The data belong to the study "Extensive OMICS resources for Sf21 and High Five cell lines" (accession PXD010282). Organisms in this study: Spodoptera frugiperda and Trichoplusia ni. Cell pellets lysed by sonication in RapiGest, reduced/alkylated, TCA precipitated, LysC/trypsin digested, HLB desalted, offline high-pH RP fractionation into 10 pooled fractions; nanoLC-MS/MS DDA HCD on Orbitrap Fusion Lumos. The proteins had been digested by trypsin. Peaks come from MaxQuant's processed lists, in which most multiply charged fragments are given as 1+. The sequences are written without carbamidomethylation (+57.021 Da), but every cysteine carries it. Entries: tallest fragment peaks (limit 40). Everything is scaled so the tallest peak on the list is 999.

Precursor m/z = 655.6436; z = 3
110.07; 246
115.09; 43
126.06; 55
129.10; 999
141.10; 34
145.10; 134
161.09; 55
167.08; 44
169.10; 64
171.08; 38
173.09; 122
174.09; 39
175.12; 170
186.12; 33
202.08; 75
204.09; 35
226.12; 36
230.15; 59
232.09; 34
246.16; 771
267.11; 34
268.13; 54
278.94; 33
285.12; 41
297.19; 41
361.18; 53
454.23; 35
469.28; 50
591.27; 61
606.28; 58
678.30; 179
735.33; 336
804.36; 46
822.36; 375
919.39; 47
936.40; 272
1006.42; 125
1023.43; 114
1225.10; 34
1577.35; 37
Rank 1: ATKPAPSTSTSNSGSTEDAR
Confidence in the match: high
Calculated monoisotopic mass: 1963.9083 Da; Mass error: +0.3 ppm; Share of listed intensity explained: 60%; Bond coverage: 11 of 19; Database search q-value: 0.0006; Precursor neutral mass: 1963.909 Da; Residues the ladder does not order: A1-T2, K3-A5, P6-T10, T16-E17
Annotation:
y2 246.16
y8 822.36
y7 735.33
y9 936.40
y6 678.30
y1 175.12
a2 145.10
b2 173.09
y10 1023.43
internal SN 202.08
internal PA 169.10
y5 591.27
internal TK 230.15
y3 361.18
b5 469.28
y8-18 804.36
internal KPA 297.19
internal SN-28 174.09
internal PAPST 454.23
internal SGS 232.09
internal PA-28 141.10